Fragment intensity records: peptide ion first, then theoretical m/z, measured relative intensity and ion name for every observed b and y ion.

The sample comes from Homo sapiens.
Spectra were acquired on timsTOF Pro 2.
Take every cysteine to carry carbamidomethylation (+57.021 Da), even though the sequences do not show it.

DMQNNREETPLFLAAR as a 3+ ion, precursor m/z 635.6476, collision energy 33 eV
246.156	240	y2
247.075	182	b2
317.193	239	y3
375.133	161	b3
380.164	329	b6++
394.245	999	y7++
430.277	225	y4
444.685	56	b7++
509.206	237	b8++
559.730	311	b9++
577.346	319	y5
608.257	218	b10++
651.862	179	y11++
690.430	177	y6
708.883	212	y12++
759.320	294	b6
765.905	337	y13++
787.482	538	y7
829.934	314	y14++
888.363	128	b7
888.530	224	y8
1017.405	209	b8
1017.573	111	y9
1118.453	128	b9

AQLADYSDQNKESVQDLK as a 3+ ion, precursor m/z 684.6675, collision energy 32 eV
313.187	711	b3
375.224	845	y3
689.383	999	y6
818.425	216	y7
834.889	547	y14++
870.408	519	y15++
926.950	596	y16++

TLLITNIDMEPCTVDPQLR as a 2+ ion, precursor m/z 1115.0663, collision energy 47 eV
215.139	999	b2
328.223	329	b3
441.307	397	b4
513.314	693	y4
628.341	712	y5
656.398	479	b6
769.482	511	b7
828.457	643	y7
884.509	347	b8
1085.541	543	y9
1144.592	516	b10
1214.583	401	y10
1687.778	370	y14

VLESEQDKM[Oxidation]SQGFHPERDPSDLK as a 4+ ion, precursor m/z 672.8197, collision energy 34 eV
260.197	502	y2
342.202	569	b3
375.224	690	y3
528.770	640	y9++
558.277	394	b5
559.309	318	y5
597.299	511	y10++
646.295	677	b11++
674.336	475	y6
674.806	999	b12++
699.344	730	y12++
748.340	596	b13++
806.889	564	y14++
880.407	246	y15++
944.455	663	y16++
1056.532	385	y9
1193.591	305	y10

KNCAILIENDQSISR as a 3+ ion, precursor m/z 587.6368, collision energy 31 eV
375.235	855	y3
474.213	438	b4
586.292	999	b10++
587.297	983	b5
700.381	641	b6
705.353	502	y6
813.465	401	b7
819.396	176	y7
942.508	673	b8

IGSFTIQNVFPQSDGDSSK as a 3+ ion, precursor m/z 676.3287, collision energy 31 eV
321.177	516	y3
460.701	760	y9++
506.261	555	b5
534.236	48	y10++
583.770	497	y11++
608.252	999	y6
619.345	492	b6
695.284	454	y7
747.404	229	b7
823.343	469	y8
861.446	454	b8
920.396	693	y9
960.515	502	b9
1067.464	507	y10

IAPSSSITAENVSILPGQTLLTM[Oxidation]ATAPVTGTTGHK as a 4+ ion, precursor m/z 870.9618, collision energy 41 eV
600.310	762	y6
644.322	827	y13++
656.361	314	b7
694.846	999	y14++
701.358	647	y7
751.388	871	y15++
828.446	897	b9
897.479	980	y9
922.483	827	y18++
957.489	410	b10
968.516	371	y10
999.520	653	y20++
1069.564	551	y11
1071.532	468	b11
1140.601	782	y12
1170.600	750	b12

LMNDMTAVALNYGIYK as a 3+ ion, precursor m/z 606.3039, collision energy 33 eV
245.132	761	b2
310.176	765	y2
423.260	619	y3
435.740	692	y7++
474.202	420	b4
480.282	735	y4
605.242	450	b5
606.835	999	y11++
643.345	450	y5
706.290	489	b6
757.388	540	y6
777.327	679	b7
870.472	459	y7
876.395	636	b8
941.509	549	y8
947.432	221	b9
1040.578	342	y9
1111.615	99	y10
1212.662	264	y11

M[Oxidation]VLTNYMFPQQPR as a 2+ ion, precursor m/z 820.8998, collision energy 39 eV
360.195	861	b3
575.286	675	b5
625.342	717	y5
738.349	758	b6
772.410	999	y6
1016.458	599	b8
1180.557	496	y9

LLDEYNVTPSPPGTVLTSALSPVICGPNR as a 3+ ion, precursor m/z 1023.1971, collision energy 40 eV
443.236	833	y4
603.267	865	y5
634.308	500	b5
686.356	340	y13++
716.351	195	y6
748.351	597	b6
815.419	460	y7
847.420	514	b7
912.472	999	y8
919.993	634	y18++
948.467	398	b8
968.520	344	y19++
999.504	463	y9
1012.036	80	y20++
1060.562	405	y21++
1111.086	680	y22++
1112.588	286	y10
1132.552	409	b10
1183.625	275	y11
1270.657	275	y12
1371.705	586	y13

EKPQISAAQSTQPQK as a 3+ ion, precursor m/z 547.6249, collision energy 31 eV
372.224	775	y3
483.256	454	b4
500.283	999	y4
601.330	438	y5
635.325	417	b12++
683.852	753	b13++
688.362	898	y6
754.409	401	b7
825.446	748	b8
887.458	577	y8
953.505	577	b9

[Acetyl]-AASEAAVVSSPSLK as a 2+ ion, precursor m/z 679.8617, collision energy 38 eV
272.124	252	b3
401.167	357	b4
444.282	764	y4
472.204	999	b5
531.314	314	y5
543.241	401	b6
618.346	275	y6
642.309	280	b7
717.414	250	y7
816.483	243	y8
887.520	254	y9
958.557	192	y10
1087.599	267	y11

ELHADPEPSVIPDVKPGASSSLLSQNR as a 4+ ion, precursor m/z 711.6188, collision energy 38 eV
226.119	828	b4++
380.193	375	b3
417.220	379	y3
445.206	570	b8++
451.230	365	b4
504.252	526	y4
566.257	463	b5
608.818	205	y12++
617.337	496	y5
722.399	486	y14++
730.421	329	y6
779.913	644	y15++
792.352	399	b7
817.453	181	y7
828.439	999	y16++
884.981	345	y17++
904.485	617	y8
976.437	292	b9
978.031	359	y19++
991.517	339	y9
1057.524	97	b21++
1075.505	332	b10
1188.589	402	b11
1216.628	566	y12

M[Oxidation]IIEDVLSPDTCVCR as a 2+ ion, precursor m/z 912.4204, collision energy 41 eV
503.253	398	b4
618.280	999	b5
695.296	748	y5
717.349	414	b6
830.433	418	b7
907.376	959	y7
917.465	263	b8
994.408	299	y8
1107.492	235	y9
1206.561	366	y10